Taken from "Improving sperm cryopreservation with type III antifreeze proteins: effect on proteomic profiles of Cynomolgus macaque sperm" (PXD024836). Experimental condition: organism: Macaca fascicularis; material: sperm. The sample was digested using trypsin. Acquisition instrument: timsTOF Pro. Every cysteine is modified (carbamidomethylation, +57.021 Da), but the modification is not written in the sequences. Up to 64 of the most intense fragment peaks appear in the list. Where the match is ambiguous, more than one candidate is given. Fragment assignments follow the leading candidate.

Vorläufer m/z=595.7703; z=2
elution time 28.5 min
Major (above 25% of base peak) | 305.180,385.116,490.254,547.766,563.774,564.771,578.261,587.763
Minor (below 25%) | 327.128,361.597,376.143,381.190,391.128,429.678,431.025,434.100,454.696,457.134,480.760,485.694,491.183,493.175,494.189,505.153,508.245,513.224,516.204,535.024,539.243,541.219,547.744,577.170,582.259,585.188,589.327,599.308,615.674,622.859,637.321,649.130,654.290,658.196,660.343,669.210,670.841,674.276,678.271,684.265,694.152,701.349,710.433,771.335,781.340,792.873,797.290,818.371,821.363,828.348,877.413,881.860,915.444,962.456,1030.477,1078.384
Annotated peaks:
ion	m/z
y3	305.180
b3	327.128
b4-NH3	457.134
y5	490.254
precursor-CH4SO²⁺	563.774
b5-NH3	585.188
y6	589.327
b6-NH3	684.265
Possible identities:
  PNDM[+15.9949]QVGQTGK, toss-up
Precursor neutral mass: 1189.526 Da